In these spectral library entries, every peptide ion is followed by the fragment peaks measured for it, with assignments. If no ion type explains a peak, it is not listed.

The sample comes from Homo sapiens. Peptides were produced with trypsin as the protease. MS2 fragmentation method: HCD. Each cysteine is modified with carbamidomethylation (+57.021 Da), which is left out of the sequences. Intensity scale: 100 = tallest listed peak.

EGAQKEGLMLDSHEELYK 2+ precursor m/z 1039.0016
{1691.827, 23} "y14"
{1434.700, 64} "y12"
{1264.595, 41} "y10"
{1133.548, 45} "y9"
{1030.000, 100} "precursor-H2O²⁺"
{1020.462, 42} "y8"
{905.441, 76} "y7"
{901.947, 22} "y15-NH3²⁺"
{884.413, 26} "b16²⁺"
{846.422, 30} "y14²⁺"
{827.870, 38} "b15²⁺"
{818.407, 24} "y6"
{763.353, 24} "b14²⁺"
{681.346, 22} "y5"
{643.306, 40} "b6"
{625.296, 62} "b6-H2O"
{552.304, 29} "y4"
{423.262, 24} "y3"
{386.168, 23} "b4"
{368.154, 36} "b4-H2O"
{310.177, 45} "y2"
{257.125, 60} "int. GAQ"
{240.099, 23} "b3-H2O"
{147.113, 25} "y1"
{136.076, 24} "imm(Y)"
{129.103, 94} "y1-H2O"
{110.072, 23} "imm(H)"
{101.072, 33} "imm(Q)"
Certainty: 0.99

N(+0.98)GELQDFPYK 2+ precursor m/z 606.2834
{1096.536, 10} "y9"
{1039.512, 5} "y8"
{910.468, 31} "y7"
{797.383, 38} "y6"
{780.358, 31} "y6-NH3"
{779.374, 8} "y6-H2O"
{669.325, 32} "y5"
{554.298, 40} "y4"
{415.183, 11} "b4"
{407.230, 100} "y3"
{391.162, 6} "int. QDF"
{389.218, 6} "y3-H2O"
{387.188, 7} "a4"
{357.177, 7} "int. LQD"
{310.176, 17} "y2"
{302.099, 75} "b3"
{284.088, 11} "b3-H2O"
{274.104, 14} "a3"
{261.124, 14} "int. PY"
{244.093, 6} "int. QD"
{243.135, 5} "int. EL"
{242.150, 8} "int. LQ"
{233.129, 18} "int. PY-CO"
{225.124, 5} "int. EL-H2O"
{215.139, 9} "int. EL-CO"
{187.072, 11} "int. GE"
{173.056, 39} "b2"
{159.077, 4} "int. GE-CO"
{147.113, 27} "y1"
{145.061, 23} "a2"
{136.076, 10} "imm(Y)"
{130.087, 12} "y1-NH3"
{129.103, 15} "y1-H2O"
{120.081, 16} "imm(F)"
{102.056, 31} "imm(E)"
{101.072, 5} "imm(Q)"
Certainty: 0.99

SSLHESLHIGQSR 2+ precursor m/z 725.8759
{1163.585, 22} "y10"
{1026.534, 75} "y9"
{1008.521, 15} "y9-H2O"
{1004.518, 10} "b9"
{897.492, 86} "y8"
{891.436, 14} "b8"
{863.439, 5} "a8"
{810.460, 23} "y7"
{754.378, 10} "b7"
{736.365, 14} "b7-H2O"
{717.372, 31} "precursor-NH3²⁺"
{716.870, 19} "precursor-H2O²⁺"
{697.376, 68} "y6"
{641.292, 14} "b6"
{638.847, 13} "y11²⁺"
{623.281, 10} "b6-H2O"
{582.302, 59} "y10²⁺"
{560.318, 32} "y5"
{554.258, 30} "b5"
{526.264, 13} "a5"
{447.232, 48} "y4"
{425.216, 34} "b4"
{397.221, 27} "y7-NH3²⁺"
{338.185, 5} "int. SLH"
{270.147, 11} "b3-H2O"
{267.109, 22} "int. HE"
{251.152, 17} "int. LH"
{223.157, 13} "int. LH-CO"
{175.120, 25} "y1"
{110.072, 100} "imm(H)"
{101.072, 27} "imm(Q)"
Certainty: 0.99